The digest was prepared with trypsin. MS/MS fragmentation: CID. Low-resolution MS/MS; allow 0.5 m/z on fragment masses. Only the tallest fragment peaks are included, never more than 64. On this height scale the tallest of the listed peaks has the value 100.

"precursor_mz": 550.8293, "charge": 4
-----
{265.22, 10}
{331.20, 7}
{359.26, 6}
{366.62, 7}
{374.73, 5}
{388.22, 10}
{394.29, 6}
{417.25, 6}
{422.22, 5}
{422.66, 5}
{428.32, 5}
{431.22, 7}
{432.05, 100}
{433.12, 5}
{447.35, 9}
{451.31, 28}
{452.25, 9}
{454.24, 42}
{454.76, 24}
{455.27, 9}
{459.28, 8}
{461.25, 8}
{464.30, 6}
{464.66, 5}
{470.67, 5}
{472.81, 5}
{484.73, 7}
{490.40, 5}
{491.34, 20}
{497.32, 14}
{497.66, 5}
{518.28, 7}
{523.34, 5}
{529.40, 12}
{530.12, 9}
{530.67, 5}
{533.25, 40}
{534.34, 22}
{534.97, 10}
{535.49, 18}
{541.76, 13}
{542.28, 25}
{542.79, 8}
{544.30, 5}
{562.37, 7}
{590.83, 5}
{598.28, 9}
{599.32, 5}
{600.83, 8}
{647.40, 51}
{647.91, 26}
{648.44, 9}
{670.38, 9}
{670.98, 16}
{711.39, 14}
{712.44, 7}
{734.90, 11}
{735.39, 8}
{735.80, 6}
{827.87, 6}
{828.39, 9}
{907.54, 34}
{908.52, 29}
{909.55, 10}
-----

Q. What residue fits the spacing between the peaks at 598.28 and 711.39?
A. Peak-to-peak difference 113.11; matches leucine or isoleucine (L/I), residue mass 113.08.

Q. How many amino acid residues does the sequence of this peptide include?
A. Residue count: 13.

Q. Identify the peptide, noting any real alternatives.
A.
#1 LK(+304.21)DAEK(+304.21)PVLFFER (very high)

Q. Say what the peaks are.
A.
ion	m/z
b6³⁺	432.05
y3	451.31
y3+i	452.25
y7²⁺	454.24
y4	598.28
b6²⁺	647.40
y8²⁺	670.38
y5	711.39
y5+i	712.44
y9²⁺	734.90
y11²⁺	828.39
y7	907.54

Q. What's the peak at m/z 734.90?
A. The annotation at m/z 734.90 is y9²⁺, which stands for the last 9 residues (EKPVLFFER), charge 2+.